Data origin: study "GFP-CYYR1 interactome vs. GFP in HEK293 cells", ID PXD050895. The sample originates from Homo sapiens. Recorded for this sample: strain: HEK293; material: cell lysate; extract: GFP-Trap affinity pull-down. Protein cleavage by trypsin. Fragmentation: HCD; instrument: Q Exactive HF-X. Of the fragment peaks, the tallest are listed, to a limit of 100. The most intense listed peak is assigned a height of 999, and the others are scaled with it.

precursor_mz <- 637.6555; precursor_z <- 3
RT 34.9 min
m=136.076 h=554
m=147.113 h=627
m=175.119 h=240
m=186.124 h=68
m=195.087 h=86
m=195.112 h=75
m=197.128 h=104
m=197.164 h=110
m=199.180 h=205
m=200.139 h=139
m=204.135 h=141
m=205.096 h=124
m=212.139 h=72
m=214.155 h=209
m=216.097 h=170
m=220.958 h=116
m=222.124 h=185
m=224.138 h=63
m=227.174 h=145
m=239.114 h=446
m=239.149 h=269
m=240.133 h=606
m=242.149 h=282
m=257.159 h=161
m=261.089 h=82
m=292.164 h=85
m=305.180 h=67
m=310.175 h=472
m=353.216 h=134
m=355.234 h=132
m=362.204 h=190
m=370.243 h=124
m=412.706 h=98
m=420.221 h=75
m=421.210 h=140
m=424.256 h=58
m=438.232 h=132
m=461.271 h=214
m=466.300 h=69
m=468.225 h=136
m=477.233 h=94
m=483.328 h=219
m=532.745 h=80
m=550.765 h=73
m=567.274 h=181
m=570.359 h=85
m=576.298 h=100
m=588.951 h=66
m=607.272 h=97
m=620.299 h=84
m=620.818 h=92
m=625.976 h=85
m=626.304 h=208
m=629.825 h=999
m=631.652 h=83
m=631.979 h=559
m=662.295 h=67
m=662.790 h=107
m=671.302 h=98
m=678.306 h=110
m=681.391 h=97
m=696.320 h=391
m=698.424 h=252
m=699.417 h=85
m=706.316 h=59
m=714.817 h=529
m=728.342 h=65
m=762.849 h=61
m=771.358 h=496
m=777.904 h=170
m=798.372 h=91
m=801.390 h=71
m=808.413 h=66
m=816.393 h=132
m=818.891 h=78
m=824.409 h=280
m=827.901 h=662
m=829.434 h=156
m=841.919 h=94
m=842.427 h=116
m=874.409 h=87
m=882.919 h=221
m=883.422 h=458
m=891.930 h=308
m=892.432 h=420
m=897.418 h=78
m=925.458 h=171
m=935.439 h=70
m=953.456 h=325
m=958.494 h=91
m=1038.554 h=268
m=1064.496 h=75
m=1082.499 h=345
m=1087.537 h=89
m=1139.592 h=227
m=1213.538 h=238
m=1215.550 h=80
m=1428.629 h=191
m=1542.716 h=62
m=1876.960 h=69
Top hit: KQLLSQMEEKEEQYK, 99%
Modified residues: none; Chemical formula: C82H135N21O29S; Error: -0.4 ppm; Explained intensity: 67%; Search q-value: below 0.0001; From protein: Golgin subfamily A member 4 (GOLGA4, Q13439); Protein positions: 1653-1667; Organism: Homo sapiens; Neutral mass: 1909.945 Da; Stretches of unproven order: none
Assigned peaks: 136.076 Imm-Y, 147.113 y1, 199.180 int LL-CO, 214.155 int QL-CO, 216.097 int SQ, 227.174 int LL, 239.149 b2-H2O, 240.133 b2-NH3, 242.149 int QL, 257.159 b2, 261.089 int ME, 292.164 y2-H2O, 310.175 y2, 353.216 b3-NH3, 355.234 int QLL, 370.243 b3, 412.706 y6++, 420.221 y3-H2O, 421.210 y3-NH3, 438.232 y3, 466.300 b4-NH3, 468.225 y7-H2O++, 477.233 y7++, 483.328 b4, 532.745 y8-H2O++, 567.274 y4, 570.359 b5, 607.272 y9++, 631.652 prec-H2O+++, 631.979 prec-NH3+++, 662.295 y10-H2O++, 662.790 y10-NH3++, 671.302 y10++, 678.306 y5-H2O, 681.391 b6-NH3, 696.320 y5, 698.424 b6, 714.817 y11++, 762.849 y12-NH3++, 771.358 y12++, 801.390 b13++, 818.891 y13-H2O++, 824.409 y6, 827.901 y13++, 874.409 b14-NH3++, 882.919 b14++, 883.422 y14-NH3++, 891.930 y14++, 892.432 y14++ 13C, 935.439 y7-H2O, 953.456 y7, 958.494 b8, 1064.496 y8-H2O, 1082.499 y8, 1087.537 b9, 1213.538 y9, 1428.629 y11